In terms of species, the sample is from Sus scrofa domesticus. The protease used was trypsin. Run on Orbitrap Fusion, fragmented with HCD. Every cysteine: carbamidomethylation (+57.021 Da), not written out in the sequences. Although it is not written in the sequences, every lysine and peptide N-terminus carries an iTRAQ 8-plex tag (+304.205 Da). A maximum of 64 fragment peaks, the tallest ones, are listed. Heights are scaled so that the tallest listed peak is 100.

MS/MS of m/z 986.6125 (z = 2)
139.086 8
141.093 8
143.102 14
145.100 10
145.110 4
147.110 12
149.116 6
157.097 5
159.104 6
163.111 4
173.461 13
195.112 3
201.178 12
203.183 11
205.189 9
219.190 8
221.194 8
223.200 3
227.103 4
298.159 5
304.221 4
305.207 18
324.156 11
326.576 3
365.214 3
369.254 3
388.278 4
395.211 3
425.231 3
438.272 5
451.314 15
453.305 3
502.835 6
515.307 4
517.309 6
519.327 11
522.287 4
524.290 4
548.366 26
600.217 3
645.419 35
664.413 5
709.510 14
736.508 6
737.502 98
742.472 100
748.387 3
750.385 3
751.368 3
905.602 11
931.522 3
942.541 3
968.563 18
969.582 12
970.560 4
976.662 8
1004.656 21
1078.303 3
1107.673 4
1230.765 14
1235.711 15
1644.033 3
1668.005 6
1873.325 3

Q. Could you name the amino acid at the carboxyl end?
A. Lysine [K].

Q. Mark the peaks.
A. 451.314 y(1), 548.366 y(2), 645.419 y(3), 742.472 y(4), 968.563 y(6), 1235.711 y(9), 737.502 b(1), 905.602 b(3), 1004.656 b(4), 1230.765 b(6), 664.413 b(7)^2, 709.510 a(1), 976.662 a(4), 195.112 int. PP, 227.103 int. PE, 365.214 int. PAVP

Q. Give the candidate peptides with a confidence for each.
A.
1. KPAVPEPPPK: 99%

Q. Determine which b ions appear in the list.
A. b1, b3, b4, b6 and b7.

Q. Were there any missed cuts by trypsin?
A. Missed sites: 0.